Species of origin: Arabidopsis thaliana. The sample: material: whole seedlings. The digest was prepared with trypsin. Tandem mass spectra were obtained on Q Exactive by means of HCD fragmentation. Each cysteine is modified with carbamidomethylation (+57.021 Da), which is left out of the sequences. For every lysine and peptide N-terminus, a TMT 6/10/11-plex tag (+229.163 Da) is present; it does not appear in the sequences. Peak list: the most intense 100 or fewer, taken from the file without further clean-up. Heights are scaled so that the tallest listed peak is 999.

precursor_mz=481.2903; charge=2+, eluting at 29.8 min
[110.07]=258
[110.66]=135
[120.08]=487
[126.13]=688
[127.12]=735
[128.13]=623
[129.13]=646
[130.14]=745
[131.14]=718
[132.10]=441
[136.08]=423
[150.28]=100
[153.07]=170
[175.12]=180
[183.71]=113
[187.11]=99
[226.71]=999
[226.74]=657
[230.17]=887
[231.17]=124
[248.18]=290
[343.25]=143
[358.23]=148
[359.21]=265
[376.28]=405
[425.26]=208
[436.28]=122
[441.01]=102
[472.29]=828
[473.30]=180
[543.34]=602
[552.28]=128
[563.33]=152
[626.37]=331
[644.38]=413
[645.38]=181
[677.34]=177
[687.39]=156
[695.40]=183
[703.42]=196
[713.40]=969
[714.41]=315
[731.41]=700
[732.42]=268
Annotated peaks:
126.13: reporter
127.12: reporter
128.13: reporter
129.13: reporter
130.14: reporter
131.14: reporter
132.10: y1
230.17: whole tag
231.17: y2
359.21: b1
472.29: b2
473.30: b2 M+1
543.34: b3
626.37: b4-H2O
644.38: b4
645.38: b4 M+1
703.42: a5
713.40: b5-H2O
714.41: b5-H2O M+1
731.41: b5
732.42: b5 M+1
Top candidate: ELATSVI (0.99)
Modifications: only the fixed ones
Molecular formula: C40[13C]4H77N8[15N]O14
Calculated mass: 960.5695 Da
Share of listed intensity explained: 65%
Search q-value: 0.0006
Observed mass: 960.566 Da
Order not shown by the fragments: none